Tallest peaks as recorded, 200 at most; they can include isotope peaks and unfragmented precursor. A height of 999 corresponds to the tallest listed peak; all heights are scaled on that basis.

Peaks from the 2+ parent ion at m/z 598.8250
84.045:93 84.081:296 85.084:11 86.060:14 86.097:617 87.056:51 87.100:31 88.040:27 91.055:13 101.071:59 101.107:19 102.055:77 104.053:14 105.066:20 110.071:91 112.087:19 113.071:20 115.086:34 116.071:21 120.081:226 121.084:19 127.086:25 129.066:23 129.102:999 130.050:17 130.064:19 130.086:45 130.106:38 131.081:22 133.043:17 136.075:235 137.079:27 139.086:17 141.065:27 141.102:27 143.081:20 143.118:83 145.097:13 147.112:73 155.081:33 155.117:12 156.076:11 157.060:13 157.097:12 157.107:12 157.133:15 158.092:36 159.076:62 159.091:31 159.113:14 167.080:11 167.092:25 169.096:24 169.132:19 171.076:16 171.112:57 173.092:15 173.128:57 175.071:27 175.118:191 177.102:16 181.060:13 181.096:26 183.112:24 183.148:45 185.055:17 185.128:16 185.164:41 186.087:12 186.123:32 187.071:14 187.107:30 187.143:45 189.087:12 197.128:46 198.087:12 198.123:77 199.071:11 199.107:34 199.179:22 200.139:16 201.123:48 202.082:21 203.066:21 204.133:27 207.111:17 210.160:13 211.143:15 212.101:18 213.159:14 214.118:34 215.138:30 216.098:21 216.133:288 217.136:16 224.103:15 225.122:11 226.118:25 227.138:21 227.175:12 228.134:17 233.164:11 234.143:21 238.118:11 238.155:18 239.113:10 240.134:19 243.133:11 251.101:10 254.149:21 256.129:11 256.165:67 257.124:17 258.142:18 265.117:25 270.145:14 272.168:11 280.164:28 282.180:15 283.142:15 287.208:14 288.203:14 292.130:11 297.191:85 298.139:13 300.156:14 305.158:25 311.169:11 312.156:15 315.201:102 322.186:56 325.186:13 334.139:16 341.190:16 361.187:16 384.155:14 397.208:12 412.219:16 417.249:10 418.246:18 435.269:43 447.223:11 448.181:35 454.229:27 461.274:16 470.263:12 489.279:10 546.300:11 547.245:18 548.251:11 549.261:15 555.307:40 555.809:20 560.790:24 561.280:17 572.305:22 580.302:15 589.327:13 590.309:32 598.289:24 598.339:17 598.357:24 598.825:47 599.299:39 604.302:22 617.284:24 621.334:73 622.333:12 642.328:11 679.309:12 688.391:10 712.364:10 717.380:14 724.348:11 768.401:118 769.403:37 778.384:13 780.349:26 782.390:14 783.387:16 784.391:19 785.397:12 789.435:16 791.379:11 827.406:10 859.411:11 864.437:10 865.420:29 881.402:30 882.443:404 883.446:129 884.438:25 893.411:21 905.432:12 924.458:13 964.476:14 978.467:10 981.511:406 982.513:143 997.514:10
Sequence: SKVNFE(+57.02)IFR (0.90)
Mods: carbamidomethylation on E6; Molecular formula: C55H85N15O15; Precursor mass error: +0.4 ppm; Backbone bonds with an ion: 8 of 8; Protein match: Iron starvation induced protein (ISIP2A, B7FYL2); Protein positions: 344-352; Taxon: Phaeodactylum tricornutum; Order not fixed by the main ion series: none
Labelled peaks:
175.118,y1
322.186,y2
435.269,y3
621.334,y4
311.169,y4++
768.401,y5
882.443,y6
981.511,y7
555.307,y8++
216.133,b2
315.201,b3
157.107,y1-H2O
158.092,y1-NH3
305.158,y2-NH3
418.246,y3-NH3
604.302,y4-NH3
864.437,y6-H2O
865.420,y6-NH3
964.476,y7-NH3
546.300,y8-H2O++
198.123,b2-H2O
199.107,b2-NH3
297.191,b3-H2O
412.219,b4-NH3
287.208,a3
590.309,prec-NH3++
598.825,prec++
186.123,int(VN-CO)
214.118,int(VN)
300.156,int(E(+57.02)I)
334.139,int(FE(+57.02))
361.187,int(VNF)
447.223,int(FE(+57.02)I)
448.181,int(NFE(+57.02))
489.279,int(KVNF)
547.245,int(VNFE(+57.02))
84.081,Imm-K-NH3
86.097,Imm-L/I
87.056,Imm-N
101.107,Imm-K
112.087,Imm-R-NH3
120.081,Imm-F
85.084,Imm-K-NH3 iso1
87.100,Imm-L/I iso1
121.084,Imm-F iso1
217.136,b2 iso1
548.251,int(VNFE(+57.02)) iso1
555.809,y8++ iso1
622.333,y4 iso1
769.403,y5 iso1
883.446,y6 iso1
982.513,y7 iso1

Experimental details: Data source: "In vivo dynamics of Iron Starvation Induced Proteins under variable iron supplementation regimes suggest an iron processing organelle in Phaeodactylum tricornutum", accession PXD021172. The sample material stems from Phaeodactylum tricornutum. Sample details: material: cells. Peptides were generated by digestion with trypsin. Instrument = Q Exactive Plus.